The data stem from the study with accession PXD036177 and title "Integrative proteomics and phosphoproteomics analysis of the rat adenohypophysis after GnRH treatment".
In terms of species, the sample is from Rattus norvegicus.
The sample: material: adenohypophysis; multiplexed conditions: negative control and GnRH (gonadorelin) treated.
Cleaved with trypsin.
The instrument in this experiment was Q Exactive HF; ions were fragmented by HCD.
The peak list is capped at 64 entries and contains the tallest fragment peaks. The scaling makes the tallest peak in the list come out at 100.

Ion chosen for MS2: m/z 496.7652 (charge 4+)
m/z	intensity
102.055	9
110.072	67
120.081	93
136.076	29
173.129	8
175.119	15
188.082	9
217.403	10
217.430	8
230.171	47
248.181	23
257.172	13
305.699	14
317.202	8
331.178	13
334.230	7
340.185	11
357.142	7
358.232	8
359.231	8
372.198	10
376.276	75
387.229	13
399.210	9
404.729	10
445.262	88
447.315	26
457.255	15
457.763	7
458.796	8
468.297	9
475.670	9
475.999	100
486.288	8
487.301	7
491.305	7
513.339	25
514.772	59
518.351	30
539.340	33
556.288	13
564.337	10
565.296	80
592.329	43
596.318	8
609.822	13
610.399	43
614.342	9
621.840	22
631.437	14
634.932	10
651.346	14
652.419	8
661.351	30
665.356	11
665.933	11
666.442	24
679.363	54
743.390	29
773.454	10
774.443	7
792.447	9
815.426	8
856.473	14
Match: (tmt)-SQFSLTNGM(ox)YPHK(tmt) (99%)
Mods: a TMT 6/10/11-plex tag on the N-terminus, oxidation on M9 and a TMT 6/10/11-plex tag on K13 | Elemental formula: C83[13C]8H140N20[15N]2O25S | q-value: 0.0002 | Observed mass: 1983.032 Da | Residues whose order the peaks leave open: T6-M9
Labelled peaks: immonium H 110.072, immonium F 120.081, immonium Y 136.076, whole tag 230.171, y2^2 257.172, y3^2 305.699, b1 317.202, y1 376.276, y4^2 387.229, b2 445.262, y2 513.339, a3 564.337, b3 592.329, b4-H2O 661.351, b4 679.363, y4 773.454, b5-H2O 774.443, b5 792.447